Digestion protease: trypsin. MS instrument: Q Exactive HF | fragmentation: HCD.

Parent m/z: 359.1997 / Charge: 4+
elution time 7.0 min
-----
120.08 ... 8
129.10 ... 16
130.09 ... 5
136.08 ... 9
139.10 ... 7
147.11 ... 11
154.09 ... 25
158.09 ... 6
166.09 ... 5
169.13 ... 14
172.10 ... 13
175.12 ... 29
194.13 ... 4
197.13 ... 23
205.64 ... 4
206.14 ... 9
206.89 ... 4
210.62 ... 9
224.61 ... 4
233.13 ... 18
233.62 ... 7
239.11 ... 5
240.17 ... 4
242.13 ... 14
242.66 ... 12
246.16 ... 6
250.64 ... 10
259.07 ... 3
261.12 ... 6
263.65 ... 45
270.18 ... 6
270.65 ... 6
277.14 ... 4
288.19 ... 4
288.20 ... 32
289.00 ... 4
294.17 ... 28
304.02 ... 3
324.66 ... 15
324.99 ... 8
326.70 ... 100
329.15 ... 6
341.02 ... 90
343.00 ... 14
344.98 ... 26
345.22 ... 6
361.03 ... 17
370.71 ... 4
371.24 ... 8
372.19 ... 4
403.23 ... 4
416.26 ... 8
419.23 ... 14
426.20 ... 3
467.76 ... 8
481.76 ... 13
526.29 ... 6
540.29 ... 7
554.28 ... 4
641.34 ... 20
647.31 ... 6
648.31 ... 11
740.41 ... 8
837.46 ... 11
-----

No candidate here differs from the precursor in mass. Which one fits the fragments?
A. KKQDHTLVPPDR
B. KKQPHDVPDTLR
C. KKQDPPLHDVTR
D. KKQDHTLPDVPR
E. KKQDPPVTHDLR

KKQDPPVTHDLR, labeled E. Matched b and y ion counts: 4 for A, 3 for B, 8 for C, 5 for D and 13 for E.

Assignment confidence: very likely
Peaks accounted for: 129.10 [b2^2], 158.09 [y1-17], 175.12 [y1], 240.17 [b2-17], 242.13 [b4-17^2], 250.64 [b4^2], 270.65 [y4^2], 288.20 [y2], 370.71 [y6^2], 372.19 [int(KQD)], 403.23 [y3], 419.23 [y7^2], 467.76 [y8^2], 540.29 [y4], 641.34 [y5], 647.31 [int(PPVTHD)], 740.41 [y6], 837.46 [y7]